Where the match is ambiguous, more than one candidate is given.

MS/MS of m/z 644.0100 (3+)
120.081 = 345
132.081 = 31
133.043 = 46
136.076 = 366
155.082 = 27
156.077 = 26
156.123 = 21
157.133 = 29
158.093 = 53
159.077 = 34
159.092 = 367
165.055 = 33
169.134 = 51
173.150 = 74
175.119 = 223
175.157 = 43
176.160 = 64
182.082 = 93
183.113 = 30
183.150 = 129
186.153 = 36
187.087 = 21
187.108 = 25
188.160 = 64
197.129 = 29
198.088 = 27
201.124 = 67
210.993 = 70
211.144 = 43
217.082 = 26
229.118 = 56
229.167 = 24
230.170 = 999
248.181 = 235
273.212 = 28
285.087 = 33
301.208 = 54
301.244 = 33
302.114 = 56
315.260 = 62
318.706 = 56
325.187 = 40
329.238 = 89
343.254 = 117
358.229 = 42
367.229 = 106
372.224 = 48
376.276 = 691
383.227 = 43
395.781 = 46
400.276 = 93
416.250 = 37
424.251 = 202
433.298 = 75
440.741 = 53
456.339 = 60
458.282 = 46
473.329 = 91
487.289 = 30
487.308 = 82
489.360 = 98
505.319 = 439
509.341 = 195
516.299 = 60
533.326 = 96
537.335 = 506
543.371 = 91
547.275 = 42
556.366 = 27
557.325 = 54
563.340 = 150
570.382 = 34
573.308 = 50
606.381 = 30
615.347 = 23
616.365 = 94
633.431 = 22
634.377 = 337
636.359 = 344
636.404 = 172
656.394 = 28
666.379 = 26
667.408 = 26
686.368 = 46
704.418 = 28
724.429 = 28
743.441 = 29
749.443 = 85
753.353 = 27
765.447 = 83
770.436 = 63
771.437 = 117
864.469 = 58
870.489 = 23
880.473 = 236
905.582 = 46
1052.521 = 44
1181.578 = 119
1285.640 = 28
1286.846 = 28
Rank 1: [+229.1629]-HGIVEDWDLMEK[+229.1629]
Assignment confidence: very strong, 99%
Chemical formula: C81[13C]8H138N18[15N]2O25S | Calculated mass: 1929.0072 Da | Precursor error: +0.5 ppm | Intensity explained: 48% | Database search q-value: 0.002
Fragment matches: y(1) = 376.28; y(2) = 505.32; y(3) = 636.36; y(4) = 749.44; y(5) = 864.47; b(1) = 367.23; b(2) = 424.25; b(3) = 537.34; b(4) = 636.40; b(4)^2 = 318.71; b(5) = 765.45; b(5)^2 = 383.23; b(6) = 880.47; b(6)^2 = 440.74; b(8) = 1181.58; y(2)-H2O = 487.31; a(3) = 509.34; immonium W = 159.09; cleaved tag = 230.17

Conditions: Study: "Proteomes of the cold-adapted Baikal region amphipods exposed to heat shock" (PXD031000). Conditions of this sample: organism: Eulimnogammarus verrucosus; material: whole body; mixed conditions: heat shock (24.6 °C, 24 h), control 6 °C before and after exposition, pooled reference. The digestion used trypsin. The data come from Q Exactive. Fragment m/z values are singly charged equivalents where a charge could be assigned, and as recorded otherwise.